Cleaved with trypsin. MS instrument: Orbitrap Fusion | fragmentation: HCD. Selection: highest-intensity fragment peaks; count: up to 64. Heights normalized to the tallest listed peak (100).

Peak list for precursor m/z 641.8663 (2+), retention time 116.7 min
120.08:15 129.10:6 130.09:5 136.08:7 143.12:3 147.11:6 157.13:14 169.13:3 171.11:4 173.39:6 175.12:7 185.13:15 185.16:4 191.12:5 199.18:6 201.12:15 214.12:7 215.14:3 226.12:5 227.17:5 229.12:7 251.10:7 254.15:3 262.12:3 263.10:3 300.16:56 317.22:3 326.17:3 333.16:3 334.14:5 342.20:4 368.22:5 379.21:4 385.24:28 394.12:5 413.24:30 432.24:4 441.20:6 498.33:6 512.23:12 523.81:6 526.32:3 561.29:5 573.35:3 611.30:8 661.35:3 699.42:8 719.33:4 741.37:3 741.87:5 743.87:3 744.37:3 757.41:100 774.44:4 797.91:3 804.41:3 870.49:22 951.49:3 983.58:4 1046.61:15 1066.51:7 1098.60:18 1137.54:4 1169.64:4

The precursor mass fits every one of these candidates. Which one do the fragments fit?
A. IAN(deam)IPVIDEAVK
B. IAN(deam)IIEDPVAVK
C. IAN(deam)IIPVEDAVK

Candidate C. Count the b and y ions that match: 10 for A, 12 for B and 14 for C.

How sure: high, 99%
Fragment matches:
147.11	y1
317.22	y3
432.24	y4
561.29	y5
757.41	y7
379.21	y7^2+
870.49	y8
983.58	y9
1098.60	y10
1169.64	y11
185.13	b2
300.16	b3
413.24	b4
526.32	b5
129.10	y1-H2O
130.09	y1-NH3
157.13	a2
385.24	a4
498.33	a5
143.12	AV-CO internal
171.11	AV internal
199.18	II-CO internal
201.12	N(deam)I-CO internal
227.17	II internal
229.12	N(deam)I internal
326.17	PVE internal
342.20	N(deam)II internal
441.20	PVED internal
512.23	PVEDA internal
611.30	PVEDAV internal